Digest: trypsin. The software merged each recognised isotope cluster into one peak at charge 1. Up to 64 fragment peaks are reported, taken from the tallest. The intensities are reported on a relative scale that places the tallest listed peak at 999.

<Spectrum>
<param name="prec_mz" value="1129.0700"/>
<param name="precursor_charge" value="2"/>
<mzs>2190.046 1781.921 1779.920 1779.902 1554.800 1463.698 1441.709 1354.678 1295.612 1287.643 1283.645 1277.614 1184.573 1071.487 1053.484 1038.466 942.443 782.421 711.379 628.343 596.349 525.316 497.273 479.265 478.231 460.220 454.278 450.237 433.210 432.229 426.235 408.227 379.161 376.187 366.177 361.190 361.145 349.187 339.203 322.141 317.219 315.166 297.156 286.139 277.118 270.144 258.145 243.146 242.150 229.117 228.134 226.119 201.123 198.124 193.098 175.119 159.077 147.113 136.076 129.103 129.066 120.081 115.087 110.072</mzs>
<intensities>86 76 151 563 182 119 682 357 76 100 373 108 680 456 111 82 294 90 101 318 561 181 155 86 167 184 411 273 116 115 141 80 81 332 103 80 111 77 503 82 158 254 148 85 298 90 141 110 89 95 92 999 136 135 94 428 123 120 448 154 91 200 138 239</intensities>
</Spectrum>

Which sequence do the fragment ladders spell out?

With a charge of 2+, the precursor at m/z 1129.0700 amounts to 2256.125 Da as a neutral molecule.

With water plus a proton (19.018) as the starting point, the y ladder from the C-terminus reads:
y1 147.113: +128.095 = K
y3 317.219: +170.106 = tentatively A + V, or G + L/I, order unknown
y4 454.278: +137.059 = H
y5 525.316: +71.038 = A
y6 596.349: +71.033 = A
y7 711.379: +115.030 = D
y8 782.421: +71.042 = A
y9 942.443: +160.022 = C(+57.02)
y10 1071.487: +129.044 = E
y11 1184.573: +113.086 = L/I
y12 1283.645: +99.072 = V
y13 1354.678: +71.033 = A
y14 1441.709: +87.031 = S
y15 1554.800: +113.091 = L/I
y17 1779.902: +225.102 = tentatively P + Q, order unknown
From the last y ion to the intact peptide (MH+): 477.23 = an unassigned stretch

Series: b; read from: N-terminus; start: a proton (1.007):
b2 159.077: +158.070 = tentatively A + S, or G + T, order unknown
b3 258.145: +99.068 = V
b4 315.166: +57.021 = G
b5 478.231: +163.065 = Y

These singly charged ions give only part of the sequence: {158.070}VGY{225.102}LSAVLEC(cam)ADAAH{170.106}K. L stands for leucine or isoleucine, which have the same mass.

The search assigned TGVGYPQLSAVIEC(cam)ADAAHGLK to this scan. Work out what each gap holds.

TG weighs 158.069, for the gap of 158.070.
PQ weighs 225.111, for the gap of 225.102.
GL weighs 170.106, for the gap of 170.106.
Its calculated mass is 2256.121 Da, and the precursor gives 2256.125.

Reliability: 99%
What each peak is: immonium H 110.072, y1-H2O 129.103, immonium Y 136.076, y1 147.113, b2 159.077, internal PQ-CO 198.124, internal LS 201.123, internal PQ 226.119, internal QL 242.150, b3 258.145, b4-H2O 297.156, b4 315.166, y3 317.219, internal PQL 339.203, internal PQLS 426.235, a5 450.237, y4 454.278, b5-H2O 460.220, b5 478.231, internal PQLSA 497.273, y5 525.316, y6 596.349, y7 711.379, y8 782.421, y9 942.443, y10-H2O 1053.484, y10 1071.487, y11 1184.573, y12 1283.645, y13 1354.678, y14 1441.709, y15 1554.800, y17 1779.902